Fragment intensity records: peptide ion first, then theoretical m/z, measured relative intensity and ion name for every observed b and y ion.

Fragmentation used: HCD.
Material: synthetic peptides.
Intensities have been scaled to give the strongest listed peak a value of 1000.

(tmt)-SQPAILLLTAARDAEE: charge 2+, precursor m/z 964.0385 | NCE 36
148.060,10 [y1] 317.202,570 [b1] 445.261,1000 [b2] 542.314,50 [b3] 613.351,300 [b4] 619.268,40 [y5] 690.305,50 [y6] 726.435,330 [b5] 732.959,90 [b12²⁺] 761.342,70 [y7]
790.472,230 [b13²⁺] 825.991,30 [b14²⁺] 839.519,270 [b6] 862.390,130 [y8] 890.512,170 [b15²⁺] 952.603,190 [b7] 975.474,140 [y9] 1065.687,90 [b8] 1088.558,120 [y10] 1166.735,30 [b9]
1201.642,150 [y11] 1308.809,10 [b11] 1314.726,50 [y12] 1385.763,40 [y13] 1482.816,270 [y14] 1610.875,20 [y15]

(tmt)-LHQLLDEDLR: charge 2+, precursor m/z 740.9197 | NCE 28
175.119,70 [y1] 288.203,1000 [y2] 343.254,140 [b1] 403.230,40 [y3] 475.287,10 [b6²⁺] 480.313,80 [b2] 532.273,170 [y4] 569.796,40 [y9²⁺] 597.322,80 [b8²⁺] 608.372,70 [b3]
647.299,20 [y5] 653.864,10 [b9²⁺] 721.456,50 [b4] 760.384,30 [y6] 834.540,40 [b5] 873.468,40 [y7] 949.567,140 [b6] 1001.526,40 [y8] 1078.609,20 [b7] 1138.585,100 [y9]
1193.636,420 [b8] 1306.720,20 [b9]

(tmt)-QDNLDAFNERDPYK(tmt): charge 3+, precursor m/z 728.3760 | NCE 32
120.081,70 [immonium F] 318.700,50 [y3²⁺] 358.229,100 [b1] 376.276,200 [y1] 454.264,140 [y5²⁺] 473.256,230 [b2] 518.785,30 [y6²⁺] 539.339,70 [y2] 575.806,20 [y7²⁺] 587.299,90 [b3]
636.392,810 [y3] 649.341,20 [y8²⁺] 684.859,1000 [y9²⁺] 700.383,70 [b4] 716.855,110 [b10²⁺] 742.373,40 [y10²⁺] 751.419,130 [y4] 774.368,630 [b11²⁺] 798.915,30 [y11²⁺] 815.410,600 [b5]
855.936,230 [y12²⁺] 886.447,170 [b6] 904.426,40 [b13²⁺] 913.450,210 [y13²⁺] 1033.515,80 [b7] 1147.558,30 [b8] 1150.605,10 [y7] 1276.601,50 [b9] 1297.674,20 [y8] 1368.711,20 [y9]
1547.729,20 [b11]

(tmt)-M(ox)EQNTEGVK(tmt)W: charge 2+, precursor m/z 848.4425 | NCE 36
377.206,130 [b1] 506.248,101 [b2] 562.355,1000 [y2] 634.307,43 [b3] 661.423,203 [y3] 718.445,928 [y4] 746.398,101 [b9²⁺] 748.350,43 [b4] 847.488,449 [y5] 948.535,362 [y6]
978.440,72 [b6] 1035.461,72 [b7] 1062.578,377 [y7] 1134.530,87 [b8] 1190.637,261 [y8] 1319.679,362 [y9]

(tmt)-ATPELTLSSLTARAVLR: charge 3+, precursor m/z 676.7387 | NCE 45
175.119,750 [y1] 288.203,70 [y2] 301.207,490 [b1] 307.708,10 [y5²⁺] 387.271,60 [y3] 402.255,680 [b2] 450.293,20 [y8²⁺] 458.309,150 [y4] 493.809,40 [y9²⁺] 499.308,10 [b3]
537.325,40 [y10²⁺] 593.867,30 [y11²⁺] 628.350,1000 [b4] 644.391,40 [y12²⁺] 685.447,30 [y6] 700.933,70 [y13²⁺] 741.434,390 [b5] 785.954,30 [b13²⁺] 813.981,140 [y15²⁺] 842.482,260 [b6]
864.504,30 [y16²⁺] 871.006,20 [b15²⁺] 955.566,20 [b7] 1042.598,30 [b8] 1073.643,50 [y10] 1129.630,10 [b9] 1186.727,40 [y11] 1287.774,30 [y12]

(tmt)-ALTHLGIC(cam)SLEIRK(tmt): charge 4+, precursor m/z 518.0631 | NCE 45
266.692,20 [y2²⁺] 301.207,410 [b1] 323.234,190 [y3²⁺] 326.703,190 [b4²⁺] 376.276,350 [y1] 383.245,30 [b5²⁺] 387.755,10 [y4²⁺] 411.755,140 [b6²⁺] 414.291,620 [b2] 444.297,20 [y5²⁺]
468.297,30 [b7²⁺] 487.813,40 [y6²⁺] 515.339,1000 [b3] 532.377,20 [y2] 567.829,130 [y7²⁺] 645.461,30 [y3] 652.398,160 [b4] 652.882,240 [y9²⁺] 709.424,80 [y10²⁺] 765.482,10 [b5]
774.503,20 [y4] 822.503,10 [b6] 887.588,10 [y5] 974.620,40 [y6] 1134.650,40 [y7] 1304.756,10 [y9]